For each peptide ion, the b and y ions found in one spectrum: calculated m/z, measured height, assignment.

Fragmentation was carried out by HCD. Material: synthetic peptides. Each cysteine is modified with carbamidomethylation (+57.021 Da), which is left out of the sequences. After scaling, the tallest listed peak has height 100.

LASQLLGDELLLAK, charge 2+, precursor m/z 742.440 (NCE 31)
147.113	17	y1+
185.128	25	b2+
218.150	16	y2+
272.160	7	b3+
331.234	20	y3+
400.219	20	b4+
444.318	10	y4+
513.303	15	b5+
557.402	6	y5+
626.387	4	b6+
686.445	10	y6+
801.472	10	y7+
858.493	100	y8+
971.577	85	y9+
1040.562	4	b10+
1084.661	54	y10+
1212.720	4	y11+
1299.752	16	y12+

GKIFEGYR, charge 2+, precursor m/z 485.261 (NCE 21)
175.119	3	y1+
186.124	71	b2+
299.208	27	b3+
338.182	1	y2+
392.703	2	y6++
395.204	15	y3+
446.276	7	b4+
456.751	6	y7++
524.246	18	y4+
575.319	6	b5+
632.340	1	b6+
671.315	89	y5+
784.399	100	y6+
795.404	2	b7+

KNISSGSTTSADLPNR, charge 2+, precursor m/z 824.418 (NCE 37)
175.119	11	y1+
243.145	16	b2+
356.229	11	b3+
386.215	25	y3+
443.261	5	b4+
499.299	100	y4+
614.326	6	y5+
674.347	3	b7+
685.363	4	y6+
772.395	7	y7+
873.442	9	y8+
974.490	11	y9+
1061.522	10	y10+
1118.544	21	y11+
1149.538	6	b12+
1205.576	29	y12+
1292.608	51	y13+
1405.692	19	y14+
1519.735	14	y15+

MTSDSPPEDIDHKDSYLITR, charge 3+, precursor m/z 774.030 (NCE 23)
233.095	37	b2+
320.127	2	b3+
435.154	11	b4+
522.186	20	b5+
566.809	10	y9++
624.323	1	y10++
680.865	3	y11++
738.378	1	y12++
851.426	15	y14++
867.457	1	y7+
899.952	100	y15++
943.468	39	y16++
1000.982	21	y17++
1044.498	85	y18++
1095.021	20	y19++
1132.611	1	y9+
1188.473	1	b11+

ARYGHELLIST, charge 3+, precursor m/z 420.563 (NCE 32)
120.066	23	y1+
207.098	6	y2+
228.146	2	b2+
293.148	23	b5++
357.670	100	b6++
391.209	6	b3+
414.212	72	b7++
448.230	4	b4+
470.754	11	b8++
585.289	17	b5+
714.332	24	b6+
827.416	14	b7+
940.500	7	b8+

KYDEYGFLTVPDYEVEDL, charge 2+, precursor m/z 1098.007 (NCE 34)
132.102	93	y1+
247.129	80	y2+
292.166	12	b2+
407.193	38	b3+
475.240	25	y4+
536.235	28	b4+
559.264	9	b9++
608.798	2	b10++
699.298	34	b5+
756.320	24	b6+
767.346	9	y6+
796.369	3	b13++
903.388	64	b7+
979.425	74	y8+
1016.472	56	b8+
1078.494	9	y9+
1117.520	43	b9+
1216.589	100	b10+

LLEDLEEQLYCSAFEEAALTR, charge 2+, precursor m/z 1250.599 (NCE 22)
175.119	11	y1+
276.167	46	y2+
389.251	33	y3+
460.288	37	y4+
531.325	30	y5+
584.329	10	b5+
660.367	11	y6+
789.410	31	y7+
842.414	18	b7+
936.479	33	y8+
970.473	38	b8+
1007.516	36	y9+
1083.557	71	b9+
1094.548	47	y10+
1137.515	11	y19++
1246.620	42	b10+
1254.578	78	y11+
1406.651	31	b11+
1417.642	100	y12+
1493.683	12	b12+
1530.726	33	y13+
1658.784	33	y14+
1787.827	16	y15+

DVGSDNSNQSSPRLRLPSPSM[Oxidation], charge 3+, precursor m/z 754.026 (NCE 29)
166.053	7	y1+
215.103	26	b2+
253.085	1	y2+
272.124	8	b3+
350.138	3	y3+
359.156	3	b4+
474.183	1	b5+
534.223	1	y5+
585.327	4	y10++
628.843	5	y11++
647.307	1	y6+
672.359	8	y12++
736.388	8	y13++
793.409	10	y14++
836.925	16	y15++
893.947	24	y16++
951.460	24	y17++
955.969	2	b18++
994.976	16	y18++
1023.487	100	y19++

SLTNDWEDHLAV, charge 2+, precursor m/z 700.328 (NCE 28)
118.086	15	y1+
189.123	24	y2+
201.123	100	b2+
302.171	26	b3+
439.266	18	y4+
531.241	21	b5+
554.293	28	y5+
683.336	23	y6+
869.415	45	y7+
984.442	50	y8+
1098.485	43	y9+
1199.533	82	y10+
1211.533	15	b10+

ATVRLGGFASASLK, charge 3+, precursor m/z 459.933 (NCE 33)
147.113	37	y1+
173.092	19	b2+
214.634	2	b4++
253.153	1	y5++
260.197	23	y2+
272.160	1	b3+
288.671	3	y6++
299.687	1	b6++
328.198	1	b7++
347.229	26	y3+
362.205	1	y7++
401.732	2	b8++
418.266	21	y4+
428.262	10	b4+
437.251	1	b9++
480.767	1	b10++
505.298	63	y5+
541.346	2	b5+
553.819	15	y11++
576.335	50	y6+
598.367	7	b6+
603.354	100	y12++
653.878	58	y13++
655.389	56	b7+
723.404	3	y7+
780.425	4	y8+
802.457	31	b8+
837.446	5	y9+
873.494	5	b9+
950.531	4	y10+
960.526	4	b10+

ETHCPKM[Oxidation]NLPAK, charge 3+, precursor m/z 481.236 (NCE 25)
147.113	41	y1+
218.150	10	y2+
231.098	10	b2+
315.203	35	y3+
345.186	4	y6++
377.171	3	b6++
409.234	4	y7++
428.287	4	y4+
450.689	1	b7++
457.760	53	y8++
507.710	6	b8++
528.187	10	b4+
537.775	67	y9++
542.330	14	y5+
564.252	16	b9++
606.305	100	y10++
612.779	3	b10++
648.297	28	b11++
656.829	17	y11++
689.365	14	y6+
753.335	3	b6+
817.460	2	y7+
914.513	6	y8+

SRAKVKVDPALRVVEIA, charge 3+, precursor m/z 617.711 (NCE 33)
203.139	8	y2+
244.140	1	b2+
271.674	1	b5++
315.178	1	b3+
335.722	18	b6++
385.256	17	b7++
442.769	100	b8++
443.272	35	b4+
484.300	5	y9++
491.296	2	b9++
526.814	3	b10++
542.341	7	b5+
583.356	2	b11++
661.407	2	b12++
670.436	7	b6+
686.420	1	y6+
710.941	2	b13++
760.475	6	b14++
769.504	2	b7+
799.504	4	y7+
804.496	1	y15++
824.996	56	b15++
870.541	3	y8+
881.539	6	b16++
882.546	1	y16++
884.531	19	b8+
967.594	54	y9+
1082.620	8	y10+
1181.689	3	y11+

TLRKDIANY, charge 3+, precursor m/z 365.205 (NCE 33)
182.081	83	y1+
186.124	3	b3++
215.139	12	b2+
307.685	77	b5++
364.227	24	b6++
371.240	20	b3+
399.745	14	b7++
456.767	9	b8++
499.335	16	b4+
614.362	100	b5+
727.446	20	b6+
798.483	21	b7+